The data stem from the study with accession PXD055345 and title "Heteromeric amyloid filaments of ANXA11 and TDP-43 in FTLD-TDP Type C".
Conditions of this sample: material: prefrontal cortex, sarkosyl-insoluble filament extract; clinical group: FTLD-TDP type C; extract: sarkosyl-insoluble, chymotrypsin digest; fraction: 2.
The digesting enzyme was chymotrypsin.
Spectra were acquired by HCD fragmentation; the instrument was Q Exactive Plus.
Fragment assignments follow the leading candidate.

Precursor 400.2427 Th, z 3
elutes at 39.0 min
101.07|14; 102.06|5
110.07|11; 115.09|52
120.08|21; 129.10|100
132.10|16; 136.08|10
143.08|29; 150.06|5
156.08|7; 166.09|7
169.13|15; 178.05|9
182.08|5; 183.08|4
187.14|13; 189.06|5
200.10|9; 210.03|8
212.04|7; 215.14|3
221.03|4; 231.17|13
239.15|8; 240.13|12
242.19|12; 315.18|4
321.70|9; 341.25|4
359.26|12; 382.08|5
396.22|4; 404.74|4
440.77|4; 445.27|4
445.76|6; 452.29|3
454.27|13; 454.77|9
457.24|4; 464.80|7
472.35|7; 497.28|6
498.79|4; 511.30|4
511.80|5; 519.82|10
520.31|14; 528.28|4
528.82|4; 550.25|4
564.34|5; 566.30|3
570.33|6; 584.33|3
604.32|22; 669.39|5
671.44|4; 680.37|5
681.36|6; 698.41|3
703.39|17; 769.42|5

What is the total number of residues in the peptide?
The peptide is 11 residues long.

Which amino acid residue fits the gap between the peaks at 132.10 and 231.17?
Subtraction gives 99.07, which matches the residue mass of valine (V) (99.07).

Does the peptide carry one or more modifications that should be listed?
No, nothing to report.

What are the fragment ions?
  101.07 immonium Q
  102.06 immonium E
  115.09 a2
  132.10 y1
  143.08 b2
  231.17 y2
  341.25 y3-H2O
  359.26 y3
  457.24 int AQKE
  472.35 y4
  519.82 y9-H2O²⁺
  520.31 y9-NH3²⁺
  528.28 b5
  528.82 y9²⁺
  564.34 y10²⁺
  671.44 y6

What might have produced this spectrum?
AAQKEAQIKVL (confidence 0.99)

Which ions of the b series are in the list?
b2 and b5.

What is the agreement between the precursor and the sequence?
A theoretical m/z of 400.2433 puts the error at -1.5 ppm.